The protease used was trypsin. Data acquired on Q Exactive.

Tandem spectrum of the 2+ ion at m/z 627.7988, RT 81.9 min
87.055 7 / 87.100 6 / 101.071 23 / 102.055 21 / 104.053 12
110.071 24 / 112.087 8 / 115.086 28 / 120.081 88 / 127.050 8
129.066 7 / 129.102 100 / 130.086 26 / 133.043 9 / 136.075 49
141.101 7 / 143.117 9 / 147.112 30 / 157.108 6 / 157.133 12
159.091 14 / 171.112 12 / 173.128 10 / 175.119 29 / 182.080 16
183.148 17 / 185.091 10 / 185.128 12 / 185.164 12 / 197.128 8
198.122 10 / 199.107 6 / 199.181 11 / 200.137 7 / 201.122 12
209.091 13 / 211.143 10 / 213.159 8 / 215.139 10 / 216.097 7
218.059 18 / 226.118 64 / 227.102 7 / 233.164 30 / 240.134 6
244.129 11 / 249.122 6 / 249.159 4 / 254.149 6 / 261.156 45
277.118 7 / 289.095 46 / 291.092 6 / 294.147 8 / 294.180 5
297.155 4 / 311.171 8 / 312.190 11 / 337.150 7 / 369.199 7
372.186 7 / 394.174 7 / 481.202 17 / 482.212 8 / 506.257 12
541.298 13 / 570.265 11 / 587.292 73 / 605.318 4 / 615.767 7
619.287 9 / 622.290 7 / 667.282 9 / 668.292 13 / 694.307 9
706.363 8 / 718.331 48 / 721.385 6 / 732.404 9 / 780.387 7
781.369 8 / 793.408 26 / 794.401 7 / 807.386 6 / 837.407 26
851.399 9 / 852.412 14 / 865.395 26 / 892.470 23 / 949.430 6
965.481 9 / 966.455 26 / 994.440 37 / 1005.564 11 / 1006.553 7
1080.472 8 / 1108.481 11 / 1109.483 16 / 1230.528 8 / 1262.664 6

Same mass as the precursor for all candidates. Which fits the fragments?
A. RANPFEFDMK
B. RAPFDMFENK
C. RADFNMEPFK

It is B, RAPFDMFENK. b and y ions that find a matching peak: 2 for A, 8 for B and 3 for C.

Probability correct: 0.99
Labelled peaks: 87.055 N immonium; 102.055 E immonium; 104.053 M immonium; 112.087 R-NH3 immonium; 120.081 F immonium; 129.102 y1-H2O; 130.086 y1-NH3; 147.112 y1; 244.129 y2-NH3; 261.156 y2; 294.147 b5++; 372.186 y3-H2O; 570.265 b5-NH3; 587.292 b5; 619.287 precursor-NH3++; 718.331 b6; 837.407 a7; 865.395 b7; 994.440 b8; 1080.472 y9-H2O; 1108.481 b9